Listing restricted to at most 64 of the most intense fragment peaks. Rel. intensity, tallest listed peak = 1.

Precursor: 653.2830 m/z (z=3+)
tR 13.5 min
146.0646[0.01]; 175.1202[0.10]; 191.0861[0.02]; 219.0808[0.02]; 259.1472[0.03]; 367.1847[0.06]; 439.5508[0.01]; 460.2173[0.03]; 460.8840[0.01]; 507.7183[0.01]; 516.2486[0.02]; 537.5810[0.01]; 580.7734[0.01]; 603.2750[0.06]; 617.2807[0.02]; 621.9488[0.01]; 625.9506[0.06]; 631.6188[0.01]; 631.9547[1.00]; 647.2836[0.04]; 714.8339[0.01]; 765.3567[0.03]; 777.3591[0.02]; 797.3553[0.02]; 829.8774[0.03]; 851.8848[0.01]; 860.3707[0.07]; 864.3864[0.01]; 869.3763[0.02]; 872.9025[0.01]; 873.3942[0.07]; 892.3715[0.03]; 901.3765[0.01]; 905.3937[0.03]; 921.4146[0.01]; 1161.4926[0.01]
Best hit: MSETERQSM(+15.99)ESERADR (moderate); alternatively M(+15.99)SETERQSMESERADR (very weak)
Precursor neutral mass: 1956.827 Da
Ion assignments (top candidate): 175.1202 [y1] | 259.1472 [y4^2] | 367.1847 [y6^2] | 537.5810 [y13^3] | 219.0808 [b2] | 892.3715 [b15^2] | 797.3553 [y13-17^2] | 905.3937 [y15-17^2] | 1161.4926 [b10-64] | 191.0861 [a2] | 631.9547 [precursor-64^3] | 647.2836 [precursor-18^3]

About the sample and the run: Digestion: trypsin. Recorded with HCD fragmentation (instrument: Orbitrap Exploris 480).